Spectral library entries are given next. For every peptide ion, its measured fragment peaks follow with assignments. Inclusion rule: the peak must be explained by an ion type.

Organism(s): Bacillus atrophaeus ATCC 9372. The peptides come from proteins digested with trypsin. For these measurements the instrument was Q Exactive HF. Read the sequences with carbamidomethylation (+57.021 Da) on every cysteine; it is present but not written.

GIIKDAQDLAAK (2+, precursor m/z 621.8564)
86.097  95 immonium L/I
129.102  100 y1-H2O
130.086  11 y1-NH3
143.118  38 a2
147.113  31 y1
171.113  26 b2
218.149  31 y2
242.186  14 IK internal
284.197  7 b3
289.186  12 y3
402.268  20 y4
480.260  38 y9++
527.314  6 b5
536.801  22 y10++
645.347  5 y6
716.390  22 y7
831.420  72 y8
841.440  24 b8
959.512  52 y9
1025.553  10 b10
1072.599  16 y10
Posterior probability: 99%

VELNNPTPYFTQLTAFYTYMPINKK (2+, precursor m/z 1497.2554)
228.133  7 LN internal
229.092  8 NN internal
229.117  20 b2
243.144  10 NK internal
325.186  8 PIN internal
389.249  18 y3
453.279  19 PINK internal
456.243  10 b4
509.240  7 TPYF internal
553.260  19 b5-NH3
570.289  23 b5
599.386  100 y5
606.287  6 PTPYF internal
637.295  9 PYFTQ internal
650.311  7 b6-NH3
707.342  8 PTPYFT internal
730.426  34 y6
750.383  15 b7-H2O
751.366  23 b7-NH3
768.385  11 b7
893.488  18 y7
994.536  33 y8
1011.467  6 b9-NH3
1113.567  18 y18++
1114.067  28 y18++ M+1
1157.598  31 y9
1204.111  7 y20-NH3++
1269.629  6 y21++
1304.669  30 y10
1375.703  25 y11
1476.748  36 y12
1488.736  10 prec-NH3++
1589.836  20 y13
1717.893  15 y14
1818.946  32 y15
1966.003  24 y16
Posterior probability: 99%

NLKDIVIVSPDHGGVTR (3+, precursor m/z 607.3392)
175.119  12 y1
183.113  13 VT-H2O internal
185.165  17 IV-CO internal
200.139  72 a2
201.123  12 VT internal
213.160  21 IV internal
228.134  15 b2
229.118  16 DI internal
313.671  39 y6++
326.244  6 IVI internal
328.186  29 DIV internal
339.201  9 b3-NH3
357.212  11 LKD internal
371.186  6 y7++
410.706  11 y8-H2O++
419.711  46 y8++
441.272  16 DIVI internal
454.229  15 b4-NH3
456.281  16 KDIV internal
463.227  48 y9++
471.258  21 b4
489.278  40 y5
503.752  7 y10-H2O++
512.762  22 y10++
531.632  20 y15+++
567.311  8 b5-NH3
569.303  16 y11++
584.337  19 b5
601.666  14 prec-NH3+++
618.836  19 y12++
626.337  67 y6
675.381  9 y13++
683.409  41 b6
732.897  18 y14++
741.361  15 y7
796.492  32 b7
796.942  19 y15++
838.414  94 y8
925.447  100 y9
1024.513  53 y10
1137.606  25 y11
1236.661  7 y12
Posterior probability: 99%